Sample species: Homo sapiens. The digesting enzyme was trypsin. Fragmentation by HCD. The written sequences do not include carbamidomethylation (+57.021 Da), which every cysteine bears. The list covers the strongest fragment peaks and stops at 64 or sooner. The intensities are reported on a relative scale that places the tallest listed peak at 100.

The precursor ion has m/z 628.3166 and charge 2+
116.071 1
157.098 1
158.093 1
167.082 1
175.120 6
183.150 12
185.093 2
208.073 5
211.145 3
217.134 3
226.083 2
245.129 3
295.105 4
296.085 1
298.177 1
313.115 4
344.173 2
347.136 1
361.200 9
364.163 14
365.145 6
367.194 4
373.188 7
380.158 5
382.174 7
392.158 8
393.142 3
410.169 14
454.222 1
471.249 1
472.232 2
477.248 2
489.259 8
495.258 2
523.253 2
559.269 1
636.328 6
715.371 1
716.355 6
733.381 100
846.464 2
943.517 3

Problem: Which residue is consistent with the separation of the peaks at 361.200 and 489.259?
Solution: Gap: 128.059 | Match: glutamine (Q) | Residue mass: 128.059

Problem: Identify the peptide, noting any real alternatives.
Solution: [-17.0265]-QNSPLPFQWR
Est. probability: 99%

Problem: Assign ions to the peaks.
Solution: 733.381 [y(5)]; 410.169 [b(4)]; 183.150 [internal-PL-CO]; 361.200 [y(2)]; 392.158 [b(4)-H2O]; 489.259 [y(3)]; 382.174 [a(4)]; 373.188 [internal-PFQ]; 175.120 [y(1)]; 716.355 [y(5)-NH3]; 636.328 [y(4)]; 208.073 [b(2)-H2O]; 295.105 [b(3)-H2O]; 313.115 [b(3)]; 367.194 [y(5)²⁺]; 943.517 [y(7)]; 217.134 [internal-PF-CO]; 393.142 [b(4)-NH3]; 245.129 [internal-PF]; 211.145 [internal-PL]; 495.258 [a(5)]; 846.464 [y(6)]; 226.083 [b(2)]; 472.232 [y(3)-NH3]; 344.173 [y(2)-NH3]; 185.093 [internal-SP]; 523.253 [b(5)]; 559.269 [internal-PFQW]; 167.082 [internal-SP-H2O]; 157.098 [internal-SP-CO]; 158.093 [y(1)-NH3]; 471.249 [y(3)-H2O]; 296.085 [b(3)-NH3]; 298.177 [internal-SPL]

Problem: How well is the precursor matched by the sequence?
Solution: Expected m/z 628.3146; deviation +3.3 ppm.

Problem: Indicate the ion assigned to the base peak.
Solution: You are looking at y(5) at m/z 733.381, which corresponds to the last 5 residues (PFQWR), charge 1+.

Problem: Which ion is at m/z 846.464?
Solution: That peak, m/z 846.464, is y(6): the last 6 residues (LPFQWR), charge 1+.